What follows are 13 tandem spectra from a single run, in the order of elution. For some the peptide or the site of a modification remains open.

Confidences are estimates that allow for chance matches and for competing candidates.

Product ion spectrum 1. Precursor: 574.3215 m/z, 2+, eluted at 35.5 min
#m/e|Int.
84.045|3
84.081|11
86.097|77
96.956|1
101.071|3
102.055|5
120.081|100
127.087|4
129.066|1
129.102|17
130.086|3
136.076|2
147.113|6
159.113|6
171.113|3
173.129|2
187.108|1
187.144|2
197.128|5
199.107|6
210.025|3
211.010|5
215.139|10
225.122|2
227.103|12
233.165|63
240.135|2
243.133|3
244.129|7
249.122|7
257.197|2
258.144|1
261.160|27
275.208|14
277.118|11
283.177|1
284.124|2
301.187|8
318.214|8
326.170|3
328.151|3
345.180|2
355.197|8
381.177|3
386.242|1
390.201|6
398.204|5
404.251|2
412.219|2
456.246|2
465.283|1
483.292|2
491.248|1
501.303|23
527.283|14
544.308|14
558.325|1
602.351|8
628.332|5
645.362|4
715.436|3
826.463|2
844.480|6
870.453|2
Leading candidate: [+43.0058]-LFEITPEKK (prob. 75%)
Peak labels:
imm(E-H2O)	84.045
imm(K-NH3)	84.081
imm(L/I)	86.097
imm(E)	102.055
imm(F)	120.081
a1	129.102
y1-NH3	130.086
y1	147.113
internal TP-CO	171.113
internal IT-CO	187.144
internal IT-H2O	197.128
internal TP	199.107
internal IT	215.139
internal EI-H2O	225.122
internal PE	227.103
internal EK-H2O	240.135
internal EI	243.133
internal FE-CO	249.122
y2-H2O	257.197
internal EK	258.144
y2	275.208
internal FE	277.118
internal TPE	328.151
internal PEK	355.197
y3-H2O	386.242
internal FEI	390.201
y3	404.251
internal TPEK	456.246
y4-H2O	483.292
internal FEIT	491.248
y4	501.303
y5	602.351
y6	715.436
y7-H2O	826.463
y7	844.480

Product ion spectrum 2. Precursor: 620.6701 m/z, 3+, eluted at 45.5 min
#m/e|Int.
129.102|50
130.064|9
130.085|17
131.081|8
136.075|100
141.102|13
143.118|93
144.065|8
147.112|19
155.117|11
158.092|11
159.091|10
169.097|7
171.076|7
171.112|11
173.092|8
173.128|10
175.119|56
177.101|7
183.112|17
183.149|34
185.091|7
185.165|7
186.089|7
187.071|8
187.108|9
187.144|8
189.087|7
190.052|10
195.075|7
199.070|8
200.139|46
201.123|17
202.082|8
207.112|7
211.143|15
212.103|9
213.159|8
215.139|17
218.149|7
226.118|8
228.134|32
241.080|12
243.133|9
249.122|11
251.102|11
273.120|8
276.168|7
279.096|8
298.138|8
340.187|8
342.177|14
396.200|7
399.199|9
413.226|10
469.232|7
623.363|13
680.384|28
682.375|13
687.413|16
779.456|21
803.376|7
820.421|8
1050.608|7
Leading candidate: [+57.0215]-IGNPLEEGTLVGPLHTR (prob. 85%)
Molecular formula: C81H134N24O26
Backbone bonds with an ion: 10 of 16
Order not fixed by the main ion series: P4-E7, G8-L10, P13-L14
Peak labels:
a1	143.118
y1-NH3	158.092
b1	171.112
y1	175.119
a2	200.139
b2	228.134
y2	276.168
internal PLE	340.187
b3	342.177
y3-NH3	396.200
y3	413.226
internal PLEE	469.232
y5	623.363
y6	680.384
y7	779.456
y10	1050.608

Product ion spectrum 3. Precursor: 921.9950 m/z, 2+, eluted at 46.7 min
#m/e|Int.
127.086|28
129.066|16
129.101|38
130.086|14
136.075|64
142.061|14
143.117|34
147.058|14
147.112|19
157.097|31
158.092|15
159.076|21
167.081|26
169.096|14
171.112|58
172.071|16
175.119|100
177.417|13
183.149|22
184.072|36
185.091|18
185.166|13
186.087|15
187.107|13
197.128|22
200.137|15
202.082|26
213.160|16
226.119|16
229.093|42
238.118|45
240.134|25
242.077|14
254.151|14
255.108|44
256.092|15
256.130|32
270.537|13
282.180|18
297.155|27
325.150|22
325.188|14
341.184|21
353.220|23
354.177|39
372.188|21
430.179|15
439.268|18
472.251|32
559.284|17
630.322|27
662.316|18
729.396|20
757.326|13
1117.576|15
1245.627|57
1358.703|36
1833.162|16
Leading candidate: VANSIIGATC[+71.0371]LVASPAER (prob. 70%)
Peak labels:
a2	143.117
y1-NH3	158.092
b2	171.112
y1	175.119
internal ASP-H2O	238.118
internal ASP	256.130
b4-H2O	354.177
b4	372.188
y4	472.251
y5	559.284
y6	630.322
y7	729.396
y10	1117.576
y12	1245.627
y13	1358.703

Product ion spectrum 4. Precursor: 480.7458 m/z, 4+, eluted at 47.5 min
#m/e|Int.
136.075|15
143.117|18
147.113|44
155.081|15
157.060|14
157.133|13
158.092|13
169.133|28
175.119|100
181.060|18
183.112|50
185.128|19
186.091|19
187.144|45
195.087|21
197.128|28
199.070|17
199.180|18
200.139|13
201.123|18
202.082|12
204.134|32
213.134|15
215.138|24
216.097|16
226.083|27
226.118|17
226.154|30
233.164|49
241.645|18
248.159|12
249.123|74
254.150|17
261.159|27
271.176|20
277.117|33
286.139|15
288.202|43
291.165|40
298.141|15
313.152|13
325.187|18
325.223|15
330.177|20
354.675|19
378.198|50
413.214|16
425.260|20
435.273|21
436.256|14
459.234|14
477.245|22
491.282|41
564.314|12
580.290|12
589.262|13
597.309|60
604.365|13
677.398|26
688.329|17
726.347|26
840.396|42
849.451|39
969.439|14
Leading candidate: SNKFLTLFENEN[+0.9840]GHIR (prob. 98%)
Molecular formula: C85H130N24O27
Backbone bonds with an ion: 11 of 15
Order not fixed by the main ion series: S1-N2, L5-F8
Peak labels:
y1-NH3	158.092
y1	175.119
b2	202.082
y3 2+	213.134
y4 2+	241.645
y2-NH3	271.176
y2	288.202
b3-NH3	313.152
b3	330.177
y6-H2O 2+	354.675
y3	425.260
b4-H2O	459.234
b4	477.245
y5	597.309
y6	726.347
y7	840.396
y8	969.439

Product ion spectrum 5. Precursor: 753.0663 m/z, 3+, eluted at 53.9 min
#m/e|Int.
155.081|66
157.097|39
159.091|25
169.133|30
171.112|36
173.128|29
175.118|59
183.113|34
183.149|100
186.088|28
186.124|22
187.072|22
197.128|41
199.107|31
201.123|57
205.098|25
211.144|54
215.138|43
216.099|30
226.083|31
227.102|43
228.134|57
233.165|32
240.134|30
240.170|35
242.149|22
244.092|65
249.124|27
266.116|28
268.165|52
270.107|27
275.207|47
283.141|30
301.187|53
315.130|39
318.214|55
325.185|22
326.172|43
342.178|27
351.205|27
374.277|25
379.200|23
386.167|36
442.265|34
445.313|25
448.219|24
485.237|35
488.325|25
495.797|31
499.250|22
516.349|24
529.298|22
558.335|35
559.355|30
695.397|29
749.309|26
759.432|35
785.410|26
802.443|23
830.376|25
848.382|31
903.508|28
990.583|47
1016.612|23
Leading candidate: VGDGFSEGVVQGPLINEAAVKK[+43.0058] (prob. 20%); VGDGFSEGVVQGPLINEAAVK[+43.0058]K (prob. 10%)
Too few site-determining ions to place the modification firmly.
Peak labels (best match):
b2	157.097
y2-NH3	301.187
y2	318.214
y4	488.325
y5	559.355
b8	749.309
y7-NH3	785.410
y7	802.443
b9-H2O	830.376
b9	848.382

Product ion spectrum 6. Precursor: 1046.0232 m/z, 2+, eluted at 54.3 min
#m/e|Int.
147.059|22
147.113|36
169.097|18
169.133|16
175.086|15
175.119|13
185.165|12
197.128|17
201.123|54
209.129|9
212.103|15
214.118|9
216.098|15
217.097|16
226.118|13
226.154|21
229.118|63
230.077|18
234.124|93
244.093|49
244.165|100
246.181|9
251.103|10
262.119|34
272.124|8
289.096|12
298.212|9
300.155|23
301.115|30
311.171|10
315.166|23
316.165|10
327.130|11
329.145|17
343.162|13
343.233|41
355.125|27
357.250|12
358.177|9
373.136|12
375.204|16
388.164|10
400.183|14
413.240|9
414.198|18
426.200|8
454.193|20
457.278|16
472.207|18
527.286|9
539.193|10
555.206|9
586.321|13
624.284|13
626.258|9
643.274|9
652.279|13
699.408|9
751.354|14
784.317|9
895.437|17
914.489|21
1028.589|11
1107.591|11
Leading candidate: NFLTGSDDNVISQIENPVK as its M+1 isotope (prob. 95%)
Molecular formula: C90H144N24O33
Backbone bonds with an ion: 9 of 18
Order not fixed by the main ion series: N1-F2, T4-I11, S12-Q13
Peak labels:
y1	147.113
a2	234.124
y2	246.181
b2	262.119
internal NPV	311.171
internal DNV	329.145
y3	343.233
b3-NH3	358.177
b3	375.204
y4	457.278
y5	586.321
y6	699.408
y8	914.489

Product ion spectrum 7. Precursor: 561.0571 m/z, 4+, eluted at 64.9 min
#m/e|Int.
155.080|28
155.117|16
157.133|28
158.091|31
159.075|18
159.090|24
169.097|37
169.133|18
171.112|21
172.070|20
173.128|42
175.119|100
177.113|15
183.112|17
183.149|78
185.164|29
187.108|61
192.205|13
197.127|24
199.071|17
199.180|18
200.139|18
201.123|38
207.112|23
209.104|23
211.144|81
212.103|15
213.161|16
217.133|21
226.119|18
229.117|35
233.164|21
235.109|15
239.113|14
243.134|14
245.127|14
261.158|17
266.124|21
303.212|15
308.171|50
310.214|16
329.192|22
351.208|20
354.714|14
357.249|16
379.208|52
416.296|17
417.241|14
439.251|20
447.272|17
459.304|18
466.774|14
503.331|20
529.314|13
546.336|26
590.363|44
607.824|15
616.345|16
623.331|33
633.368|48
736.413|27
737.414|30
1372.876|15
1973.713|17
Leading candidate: LGHAPFIPLVEESAFSSLK[+43.0058]R (prob. 90%)
Molecular formula: C103H161N27O29
Backbone bonds with an ion: 10 of 19
Order not fixed by the main ion series: L1-G2, P5-F6, L9-F15, L18-K19
Peak labels:
y1-NH3	158.091
b2	171.112
y1	175.119
internal GHA	266.124
b3	308.171
internal PLV	310.214
y2-NH3	329.192
b4	379.208
b8 2+	417.241
y3	459.304
y4-NH3	529.314
y4	546.336
y5-NH3	616.345
b6	623.331
y5	633.368
b7	736.413

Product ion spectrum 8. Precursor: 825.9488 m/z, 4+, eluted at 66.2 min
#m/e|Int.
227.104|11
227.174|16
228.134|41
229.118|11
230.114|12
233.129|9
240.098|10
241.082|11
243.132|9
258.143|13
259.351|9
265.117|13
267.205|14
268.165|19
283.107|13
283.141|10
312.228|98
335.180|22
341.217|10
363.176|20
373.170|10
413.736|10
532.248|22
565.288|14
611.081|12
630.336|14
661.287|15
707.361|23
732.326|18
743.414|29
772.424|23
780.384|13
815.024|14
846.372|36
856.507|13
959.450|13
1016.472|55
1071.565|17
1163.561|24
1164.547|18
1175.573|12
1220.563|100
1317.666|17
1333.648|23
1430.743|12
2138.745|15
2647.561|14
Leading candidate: VVIIPAGHPVAITASSNLNLLGFGINAENNER (prob. 90%)
Molecular formula: C146H238N42O45
Backbone bonds with an ion: 9 of 31
Order not fixed by the main ion series: V1-I3, I4-L20, G22-F23, N29-R32
Peak labels:
internal II	227.174
internal NL	228.134
internal PVA	268.165
b3	312.228
internal LNL	341.217
internal PAGH	363.176
y4	532.248
y5	661.287
y6	732.326
y7	846.372
y8	959.450
y9	1016.472
y11	1220.563
y25-NH3 2+	1317.666
y12	1333.648

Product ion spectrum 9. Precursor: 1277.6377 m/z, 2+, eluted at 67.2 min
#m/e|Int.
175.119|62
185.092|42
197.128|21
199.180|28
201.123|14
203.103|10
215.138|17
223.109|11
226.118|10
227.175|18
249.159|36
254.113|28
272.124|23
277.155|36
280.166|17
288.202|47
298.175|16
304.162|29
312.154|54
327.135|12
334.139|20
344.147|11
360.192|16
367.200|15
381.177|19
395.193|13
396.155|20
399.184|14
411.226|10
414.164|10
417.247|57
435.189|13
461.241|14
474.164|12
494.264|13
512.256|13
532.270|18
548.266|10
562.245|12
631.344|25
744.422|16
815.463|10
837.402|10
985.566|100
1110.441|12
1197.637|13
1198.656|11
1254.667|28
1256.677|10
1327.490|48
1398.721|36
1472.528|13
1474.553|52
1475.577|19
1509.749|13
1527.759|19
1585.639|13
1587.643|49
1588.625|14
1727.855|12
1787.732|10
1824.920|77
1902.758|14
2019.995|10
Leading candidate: YLTTSYPSLEGSGPDGLALVDELR as its M+1 isotope (prob. 99%)
Molecular formula: C113H177N27O40
Backbone bonds with an ion: 15 of 23
Order not fixed by the main ion series: Y1-L2, T3-Y6, S8-L9, G11-S12, P14-D15, G16-L17
Peak labels:
y1	175.119
internal PS	185.092
internal LT-H2O	197.128
internal SL	201.123
internal TT	203.103
internal LT	215.138
a2	249.159
b2	277.155
internal PSL-H2O	280.166
y2	288.202
internal PSL	298.175
internal VDE	344.147
b3-H2O	360.192
y3	417.247
internal SYPS	435.189
b4-H2O	461.241
y4	532.270
b5-H2O	548.266
y5	631.344
y6	744.422
y7	815.463
y9	985.566
y11	1197.637
y12	1254.667
y14	1398.721
y15-H2O	1509.749
y15	1527.759
y17	1727.855
y18	1824.920

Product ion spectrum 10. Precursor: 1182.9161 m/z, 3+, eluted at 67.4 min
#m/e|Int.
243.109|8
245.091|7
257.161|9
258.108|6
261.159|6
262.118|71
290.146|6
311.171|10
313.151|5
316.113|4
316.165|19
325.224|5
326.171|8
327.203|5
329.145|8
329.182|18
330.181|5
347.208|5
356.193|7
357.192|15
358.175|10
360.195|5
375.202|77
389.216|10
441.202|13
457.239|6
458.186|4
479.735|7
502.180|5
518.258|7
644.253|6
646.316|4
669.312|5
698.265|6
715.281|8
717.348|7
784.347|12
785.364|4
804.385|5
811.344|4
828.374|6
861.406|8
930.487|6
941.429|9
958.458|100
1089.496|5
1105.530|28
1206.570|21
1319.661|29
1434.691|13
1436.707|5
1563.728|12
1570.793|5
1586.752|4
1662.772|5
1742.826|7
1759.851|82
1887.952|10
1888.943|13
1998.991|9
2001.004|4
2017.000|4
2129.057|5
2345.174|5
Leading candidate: NFLAGEEDNVISQIQKPVEDLTFPGSAQEVDR as its M+1 isotope (prob. 40%); NFLAGEEDNVISQ[+0.9840]IQKPVEDLTFPGSAQEVDR (prob. 25%); NFLAGEEDNVISQIQ[+0.9840]KPVEDLTFPGSAQEVDR (prob. 20%)
Peak labels (best match):
b2-NH3	245.091
internal QK	257.161
internal QE	258.108
internal FL	261.159
b2	262.118
y2	290.146
internal ISQ-H2O	311.171
internal PGSA	313.151
internal GEE	316.113
internal KPV	325.224
internal PVE	326.171
internal NVI	327.203
internal DNV	329.145
internal ISQ	329.182
a3	347.208
b3-H2O	357.192
b3-NH3	358.175
b3	375.202
y3	389.216
internal SQIQ	457.239
internal EDNV	458.186
y9 2+	479.735
y4	518.258
y5	646.316
y6	717.348
y7	804.385
y8	861.406
y9-NH3	941.429
y9	958.458
b10	1089.496
y10	1105.530
y11	1206.570
y12	1319.661
y13	1434.691
y14	1563.728
y16-NH3	1742.826
y16	1759.851
y17	1887.952
y17 isotope	1888.943
y18-NH3	1998.991

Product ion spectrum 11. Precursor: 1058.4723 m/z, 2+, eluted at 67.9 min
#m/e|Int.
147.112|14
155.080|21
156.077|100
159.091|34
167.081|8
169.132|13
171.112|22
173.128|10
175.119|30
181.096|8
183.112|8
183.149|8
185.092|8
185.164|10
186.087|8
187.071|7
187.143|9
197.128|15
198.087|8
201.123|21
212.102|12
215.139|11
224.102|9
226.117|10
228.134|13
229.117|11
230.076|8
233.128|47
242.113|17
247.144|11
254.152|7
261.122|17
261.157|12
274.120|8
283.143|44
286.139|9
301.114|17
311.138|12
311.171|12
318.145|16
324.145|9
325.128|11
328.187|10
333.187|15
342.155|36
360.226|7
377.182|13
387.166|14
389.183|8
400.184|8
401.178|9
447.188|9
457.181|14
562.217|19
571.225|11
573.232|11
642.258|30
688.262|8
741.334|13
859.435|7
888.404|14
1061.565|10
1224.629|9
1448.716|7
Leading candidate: YFSGPYGEDVIFVANDWH (prob. 90%)
Molecular formula: C101H130N22O29
Backbone bonds with an ion: 8 of 17
Order not fixed by the main ion series: Y1-F2, S3-I11
Peak labels:
y1	156.077
imm(W)	159.091
internal SGP-H2O	224.102
internal SGP	242.113
a2	283.143
internal AND	301.114
b2	311.138
internal GPY	318.145
y2-H2O	324.145
internal DVI	328.187
y2	342.155
internal VIF	360.226
internal FSGP	389.183
internal VAND	400.184
internal PYGE	447.188
y3	457.181
internal PYGED	562.217
y4	571.225
y5	642.258
y6	741.334
y7	888.404

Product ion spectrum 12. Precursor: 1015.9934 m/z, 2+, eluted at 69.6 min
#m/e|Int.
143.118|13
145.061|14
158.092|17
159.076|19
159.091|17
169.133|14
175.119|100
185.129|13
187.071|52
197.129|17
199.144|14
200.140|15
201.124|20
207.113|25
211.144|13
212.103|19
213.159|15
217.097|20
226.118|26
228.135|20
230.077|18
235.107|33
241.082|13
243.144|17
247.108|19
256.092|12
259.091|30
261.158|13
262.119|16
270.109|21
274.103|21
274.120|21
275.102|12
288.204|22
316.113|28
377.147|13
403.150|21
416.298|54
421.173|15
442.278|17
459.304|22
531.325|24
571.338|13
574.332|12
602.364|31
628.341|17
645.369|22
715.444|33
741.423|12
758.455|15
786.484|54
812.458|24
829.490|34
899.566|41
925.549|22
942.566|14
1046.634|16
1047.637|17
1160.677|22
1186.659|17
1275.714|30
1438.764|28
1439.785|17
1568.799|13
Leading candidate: unassigned

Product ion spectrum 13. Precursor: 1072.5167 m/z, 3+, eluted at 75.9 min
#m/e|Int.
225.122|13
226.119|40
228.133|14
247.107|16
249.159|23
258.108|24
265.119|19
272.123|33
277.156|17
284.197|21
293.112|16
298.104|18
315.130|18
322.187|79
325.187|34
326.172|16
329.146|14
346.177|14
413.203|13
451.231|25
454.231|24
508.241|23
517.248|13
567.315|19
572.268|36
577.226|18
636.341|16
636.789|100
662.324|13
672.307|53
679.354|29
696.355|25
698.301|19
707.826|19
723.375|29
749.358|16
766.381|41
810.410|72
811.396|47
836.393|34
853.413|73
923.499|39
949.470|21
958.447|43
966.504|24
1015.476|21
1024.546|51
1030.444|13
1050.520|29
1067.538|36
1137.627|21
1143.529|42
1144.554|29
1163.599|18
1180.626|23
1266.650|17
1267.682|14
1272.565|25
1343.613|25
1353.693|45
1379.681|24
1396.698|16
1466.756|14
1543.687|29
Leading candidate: unassigned

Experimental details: Protease: trypsin. MS2 fragmentation method: HCD.